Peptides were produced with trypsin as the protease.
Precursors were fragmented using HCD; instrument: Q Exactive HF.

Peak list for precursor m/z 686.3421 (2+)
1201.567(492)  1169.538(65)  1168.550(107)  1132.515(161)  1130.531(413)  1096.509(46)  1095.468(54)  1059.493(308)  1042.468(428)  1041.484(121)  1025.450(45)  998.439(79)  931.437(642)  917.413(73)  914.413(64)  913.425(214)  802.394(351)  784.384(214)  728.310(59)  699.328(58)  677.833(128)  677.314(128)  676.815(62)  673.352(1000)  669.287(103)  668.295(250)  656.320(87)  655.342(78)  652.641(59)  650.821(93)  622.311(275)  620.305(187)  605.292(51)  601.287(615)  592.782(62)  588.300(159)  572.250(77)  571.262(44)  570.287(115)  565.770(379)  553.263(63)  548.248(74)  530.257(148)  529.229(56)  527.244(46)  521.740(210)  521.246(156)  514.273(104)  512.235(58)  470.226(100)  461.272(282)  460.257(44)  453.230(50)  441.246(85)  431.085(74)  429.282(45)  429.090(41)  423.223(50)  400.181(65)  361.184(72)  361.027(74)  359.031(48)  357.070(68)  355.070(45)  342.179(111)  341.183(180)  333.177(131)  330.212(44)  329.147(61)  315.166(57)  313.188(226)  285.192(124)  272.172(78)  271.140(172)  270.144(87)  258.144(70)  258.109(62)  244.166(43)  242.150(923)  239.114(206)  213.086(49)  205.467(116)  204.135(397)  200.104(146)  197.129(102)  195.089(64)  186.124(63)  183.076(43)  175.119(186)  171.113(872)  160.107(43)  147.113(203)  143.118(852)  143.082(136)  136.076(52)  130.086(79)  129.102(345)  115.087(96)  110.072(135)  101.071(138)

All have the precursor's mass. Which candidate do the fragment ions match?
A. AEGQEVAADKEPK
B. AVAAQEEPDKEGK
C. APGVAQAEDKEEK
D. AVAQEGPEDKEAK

The answer is AVAAQEEPDKEGK, option B.

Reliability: 99%
Annotated peaks: {"Q immonium": 101.071, "int(AA-CO)": 115.087, "y1-H2O": 129.102, "y1-NH3": 130.086, "int(AA)": 143.082, "a2": 143.118, "y1": 147.113, "b2": 171.113, "y2-H2O": 186.124, "int(AQ)": 200.104, "y2": 204.135, "int(PD)": 213.086, "b3": 242.150, "int(QE)": 258.109, "int(KE)": 258.144, "int(AAQ)": 271.140, "a4": 285.192, "b4": 313.188, "y3-H2O": 315.166, "int(AQE)": 329.147, "y3": 333.177, "int(PDK)": 341.183, "int(AAQE)": 400.181, "b5": 441.246, "y4": 461.272, "int(EPDK)": 470.226, "y9-H2O^2": 521.246, "y9-NH3^2": 521.740, "int(PDKEG)": 527.244, "y9^2": 530.257, "b6-NH3": 553.263, "y10^2": 565.770, "b6": 570.287, "y11^2": 601.287, "y12^2": 650.821, "y6-H2O": 655.342, "y6-NH3": 656.320, "y6": 673.352, "parent-NH3^2": 677.833, "b7": 699.328, "y7-H2O": 784.384, "y7": 802.394, "y8-H2O": 913.425, "y8-NH3": 914.413, "y8": 931.437, "y9-H2O": 1041.484, "y9-NH3": 1042.468, "y9": 1059.493, "y10": 1130.531, "b11": 1168.550, "y11": 1201.567}